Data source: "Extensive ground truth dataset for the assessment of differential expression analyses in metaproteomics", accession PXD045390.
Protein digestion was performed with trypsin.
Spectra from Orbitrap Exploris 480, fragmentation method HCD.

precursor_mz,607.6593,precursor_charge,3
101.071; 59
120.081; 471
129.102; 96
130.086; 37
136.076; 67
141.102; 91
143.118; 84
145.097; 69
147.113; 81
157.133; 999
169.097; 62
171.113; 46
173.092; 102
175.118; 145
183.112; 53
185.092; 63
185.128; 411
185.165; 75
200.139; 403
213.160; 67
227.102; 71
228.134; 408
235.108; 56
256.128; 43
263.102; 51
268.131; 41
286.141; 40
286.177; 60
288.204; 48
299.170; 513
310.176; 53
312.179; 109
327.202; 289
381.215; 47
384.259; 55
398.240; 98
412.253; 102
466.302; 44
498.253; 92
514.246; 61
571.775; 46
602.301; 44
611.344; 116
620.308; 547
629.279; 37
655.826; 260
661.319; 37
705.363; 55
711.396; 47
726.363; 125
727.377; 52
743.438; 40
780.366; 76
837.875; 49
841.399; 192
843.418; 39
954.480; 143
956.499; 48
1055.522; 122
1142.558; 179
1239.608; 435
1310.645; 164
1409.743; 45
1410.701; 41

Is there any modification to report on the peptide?
No modifications to list.

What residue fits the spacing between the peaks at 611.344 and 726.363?
The two peaks differ by 115.019; this matches aspartate (D), residue mass 115.027.

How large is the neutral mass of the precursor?
The m/z less the proton mass (1.00728), all multiplied by 3, is 1819.956 Da.

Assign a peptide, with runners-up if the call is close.
AINLVAPSTLDDLWHR, 0.99

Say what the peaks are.
175.118 = y1, 312.179 = y2, 498.253 = y3, 611.344 = y4, 726.363 = y5, 841.399 = y6, 954.480 = y7, 1055.522 = y8, 1142.558 = y9, 571.775 = y9^2, 1239.608 = y10, 620.308 = y10^2, 1310.645 = y11, 655.826 = y11^2, 705.363 = y12^2, 185.128 = b2, 299.170 = b3, 412.253 = b4, 157.133 = a2, 384.259 = a4, 141.102 = int(AP-CO), 143.118 = int(VA-CO), 169.097 = int(AP), 171.113 = int(VA), 185.092 = int(PS), 185.165 = int(LV-CO), 200.139 = int(IN-CO), 213.160 = int(LV), 228.134 = int(IN), 256.128 = int(APS), 268.131 = int(PST-H2O), 286.141 = int(PST), 327.202 = int(NLV), 398.240 = int(NLVA), 514.246 = int(PSTLD), 629.279 = int(PSTLDD)

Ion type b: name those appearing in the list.
b2, b3 and b4.

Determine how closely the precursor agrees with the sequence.
The error is -1.1 ppm relative to the theoretical m/z of 607.6600.